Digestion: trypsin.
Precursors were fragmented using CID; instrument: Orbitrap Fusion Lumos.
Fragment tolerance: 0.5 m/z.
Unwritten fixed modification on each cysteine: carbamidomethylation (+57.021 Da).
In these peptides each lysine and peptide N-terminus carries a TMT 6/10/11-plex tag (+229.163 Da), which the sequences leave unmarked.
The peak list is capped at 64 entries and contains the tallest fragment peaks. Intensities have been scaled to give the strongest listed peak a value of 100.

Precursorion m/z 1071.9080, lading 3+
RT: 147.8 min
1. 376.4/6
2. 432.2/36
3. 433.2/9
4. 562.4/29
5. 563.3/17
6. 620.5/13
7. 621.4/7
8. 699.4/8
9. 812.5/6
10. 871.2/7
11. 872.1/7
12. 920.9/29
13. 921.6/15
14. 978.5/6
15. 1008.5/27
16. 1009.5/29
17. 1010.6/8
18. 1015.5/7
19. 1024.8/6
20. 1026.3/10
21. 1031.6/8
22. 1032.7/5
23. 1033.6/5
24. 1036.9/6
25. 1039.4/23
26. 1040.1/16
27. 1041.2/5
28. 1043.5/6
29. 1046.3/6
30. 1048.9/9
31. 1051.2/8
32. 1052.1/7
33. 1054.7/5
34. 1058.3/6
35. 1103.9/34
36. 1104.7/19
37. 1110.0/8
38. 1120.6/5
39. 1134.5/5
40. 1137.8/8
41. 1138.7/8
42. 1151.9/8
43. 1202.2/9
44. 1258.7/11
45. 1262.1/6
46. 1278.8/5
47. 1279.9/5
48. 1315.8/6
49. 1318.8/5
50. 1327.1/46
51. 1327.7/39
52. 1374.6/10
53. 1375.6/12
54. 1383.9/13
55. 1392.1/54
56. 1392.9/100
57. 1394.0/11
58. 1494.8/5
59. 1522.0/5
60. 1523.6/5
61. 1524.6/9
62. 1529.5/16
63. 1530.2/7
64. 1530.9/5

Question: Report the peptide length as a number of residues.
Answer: Residue count: 22.

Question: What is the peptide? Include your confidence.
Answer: SDPGLLTNTMDVFVKEPSFDWK
Reliability: 99%
Competing matches: none found

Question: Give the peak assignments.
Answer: 376.4 [y1] | 432.2 [b2] | 433.2 [b2 13C] | 562.4 [y2] | 699.4 [b5] | 812.5 [b6] | 920.9 [y11 2+] | 1008.5 [y6] | 1009.5 [b8-H2O] | 1039.4 [b15 2+] | 1043.5 [y13 2+] | 1103.9 [b16 2+] | 1120.6 [y7-NH3] | 1137.8 [y7] | 1258.7 [y17 2+] | 1327.1 [b20 2+] | 1374.6 [b11] | 1392.1 [y20 2+] | 1494.8 [y8]

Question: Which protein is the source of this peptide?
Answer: DNA-dependent protein kinase catalytic subunit (PRKDC, P78527), residues 3993 to 4014.

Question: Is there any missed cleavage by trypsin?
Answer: n = 1; after K15.

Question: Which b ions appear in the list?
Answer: b2, b5, b6, b11, b15, b16 and b20.

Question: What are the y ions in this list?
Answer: y1, y2, y6, y7, y8, y11, y13, y17 and y20.